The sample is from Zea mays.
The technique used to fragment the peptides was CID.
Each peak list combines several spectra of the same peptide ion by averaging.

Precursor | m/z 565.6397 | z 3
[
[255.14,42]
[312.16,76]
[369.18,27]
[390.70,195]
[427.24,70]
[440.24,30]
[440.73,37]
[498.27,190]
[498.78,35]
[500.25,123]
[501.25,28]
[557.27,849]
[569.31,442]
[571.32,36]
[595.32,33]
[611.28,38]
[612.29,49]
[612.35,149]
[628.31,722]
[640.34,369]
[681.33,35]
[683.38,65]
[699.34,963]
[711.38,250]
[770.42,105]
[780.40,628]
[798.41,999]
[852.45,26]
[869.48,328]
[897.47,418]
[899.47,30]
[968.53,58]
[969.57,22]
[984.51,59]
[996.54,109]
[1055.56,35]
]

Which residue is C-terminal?
Arginine, symbol R.

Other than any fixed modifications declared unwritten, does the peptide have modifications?
Modifications to report: none.

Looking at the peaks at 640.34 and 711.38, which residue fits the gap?
Taking the difference yields 71.04, in agreement with alanine (A), residue mass 71.04.

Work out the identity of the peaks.
255.14 (y2-NH3) | 312.16 (y3-NH3) | 369.18 (y4-NH3) | 390.70 (b10-H2O++) | 427.24 (b5) | 440.24 (b11-H2O++) | 440.73 (b11-NH3++) | 498.27 (b6) | 498.78 (b12++) | 500.25 (y6) | 501.25 (y6 13C) | 557.27 (y7) | 569.31 (b7) | 611.28 (y8-NH3) | 612.35 (a8) | 628.31 (y8) | 640.34 (b8) | 683.38 (a9) | 699.34 (y9) | 711.38 (b9) | 770.42 (a10) | 780.40 (b10-H2O) | 798.41 (b10) | 869.48 (a11) | 897.47 (b11) | 984.51 (y12) | 996.54 (b12) | 1055.56 (y13)

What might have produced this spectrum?
RGAAAAAAASVVAAGGGGGPR - 0.99

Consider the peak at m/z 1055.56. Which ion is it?
m/z 1055.56 is identified as y13, representing the last 13 residues (ASVVAAGGGGGPR), charge 1+.